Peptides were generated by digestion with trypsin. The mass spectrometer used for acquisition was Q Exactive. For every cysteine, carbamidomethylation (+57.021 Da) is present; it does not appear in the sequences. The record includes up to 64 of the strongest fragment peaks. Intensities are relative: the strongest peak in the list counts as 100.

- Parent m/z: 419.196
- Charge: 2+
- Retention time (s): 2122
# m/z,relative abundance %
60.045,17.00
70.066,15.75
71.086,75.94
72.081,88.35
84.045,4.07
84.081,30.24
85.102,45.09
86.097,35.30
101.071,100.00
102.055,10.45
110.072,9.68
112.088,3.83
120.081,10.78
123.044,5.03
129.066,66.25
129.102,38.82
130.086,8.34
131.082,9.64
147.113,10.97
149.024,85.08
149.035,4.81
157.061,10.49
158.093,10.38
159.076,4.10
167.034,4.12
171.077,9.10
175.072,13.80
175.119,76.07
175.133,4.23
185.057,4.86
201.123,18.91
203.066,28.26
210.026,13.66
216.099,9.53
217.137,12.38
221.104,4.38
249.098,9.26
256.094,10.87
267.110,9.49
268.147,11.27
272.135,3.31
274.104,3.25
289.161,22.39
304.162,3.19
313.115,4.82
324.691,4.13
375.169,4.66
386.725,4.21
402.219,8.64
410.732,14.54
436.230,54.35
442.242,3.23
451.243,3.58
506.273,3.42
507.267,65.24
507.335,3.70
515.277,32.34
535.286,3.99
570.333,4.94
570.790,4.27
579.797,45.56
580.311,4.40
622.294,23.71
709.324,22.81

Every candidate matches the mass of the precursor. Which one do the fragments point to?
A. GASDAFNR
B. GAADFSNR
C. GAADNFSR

Answer: A

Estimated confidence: 0.99
Peaks accounted for:
* 175.119 = y1 +R
* 289.161 = y2 +N
* 436.230 = y3 +F
* 507.267 = y4 +A
* 622.294 = y5 +D
* 709.324 = y6 +S
* 129.066 = b2 +GA
* 216.099 = b3 +S
* 158.093 = y1-NH3
* 272.135 = y2-NH3
* 313.115 = b4-H2O
* 101.071 = a2
* 256.094 = int ASD-H2O
* 274.104 = int ASD
* 60.045 = Imm-S
* 112.088 = Imm-R-NH3
* 120.081 = Imm-F